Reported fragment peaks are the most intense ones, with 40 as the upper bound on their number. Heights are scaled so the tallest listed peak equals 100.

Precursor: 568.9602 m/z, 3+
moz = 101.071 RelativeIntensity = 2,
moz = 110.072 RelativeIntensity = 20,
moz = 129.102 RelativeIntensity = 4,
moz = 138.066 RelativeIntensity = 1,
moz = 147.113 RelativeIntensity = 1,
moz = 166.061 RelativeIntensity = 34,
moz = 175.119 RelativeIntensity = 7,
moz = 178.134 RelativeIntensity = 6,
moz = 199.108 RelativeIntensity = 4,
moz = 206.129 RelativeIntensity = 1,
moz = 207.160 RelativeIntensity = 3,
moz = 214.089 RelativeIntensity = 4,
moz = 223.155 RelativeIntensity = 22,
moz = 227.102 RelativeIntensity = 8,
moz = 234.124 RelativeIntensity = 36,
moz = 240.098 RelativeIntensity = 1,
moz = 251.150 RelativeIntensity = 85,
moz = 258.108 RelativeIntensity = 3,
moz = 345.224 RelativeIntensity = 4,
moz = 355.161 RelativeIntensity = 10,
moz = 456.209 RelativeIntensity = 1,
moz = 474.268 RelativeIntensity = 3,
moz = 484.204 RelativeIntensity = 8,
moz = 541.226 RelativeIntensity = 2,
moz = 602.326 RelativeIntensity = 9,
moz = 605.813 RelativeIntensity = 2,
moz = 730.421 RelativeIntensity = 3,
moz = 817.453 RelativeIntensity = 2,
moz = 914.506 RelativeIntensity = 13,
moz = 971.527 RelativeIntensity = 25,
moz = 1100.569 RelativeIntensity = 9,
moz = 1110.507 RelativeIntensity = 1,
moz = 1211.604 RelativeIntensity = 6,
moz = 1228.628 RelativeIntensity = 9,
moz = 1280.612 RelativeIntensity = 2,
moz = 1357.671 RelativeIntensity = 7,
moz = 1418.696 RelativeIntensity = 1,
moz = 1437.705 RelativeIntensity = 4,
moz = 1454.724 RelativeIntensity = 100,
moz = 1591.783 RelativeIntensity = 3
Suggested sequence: LHPEQEGPSKQEAVR, probability 99%
Modifications: none; Theoretical neutral mass: 1703.8591 Da; Explained intensity: 79%; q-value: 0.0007; From protein: ABC transporter F family member 4 (LOC107820604, A0A1S4CMC7); Position in protein: 588-602; Neutral mass: 1703.859 Da; Stretches of unproven order: A13-V14
Identified fragments: 101.07 -> imm. Q | 110.07 -> imm. H | 175.12 -> y1 | 199.11 -> internal-PE-CO | 223.16 -> a2 | 227.10 -> internal-PE | 240.10 -> internal-EQ-H2O | 251.15 -> b2 | 258.11 -> internal-EQ | 345.22 -> y3 | 355.16 -> internal-PEQ | 474.27 -> y4 | 484.20 -> internal-PEQE | 541.23 -> internal-PEQEG | 602.33 -> y5 | 605.81 -> y11-H2O++ | 730.42 -> y6 | 817.45 -> y7 | 914.51 -> y8 | 971.53 -> y9 | 1100.57 -> y10 | 1211.60 -> y11-NH3 | 1228.63 -> y11 | 1357.67 -> y12 | 1437.71 -> y13-NH3 | 1454.72 -> y13 | 1591.78 -> y14

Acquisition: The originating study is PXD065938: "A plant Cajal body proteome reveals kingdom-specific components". The material is from Nicotiana benthamiana. Proteins were digested with trypsin. Charge deconvolution was applied to those fragments whose charge was readable.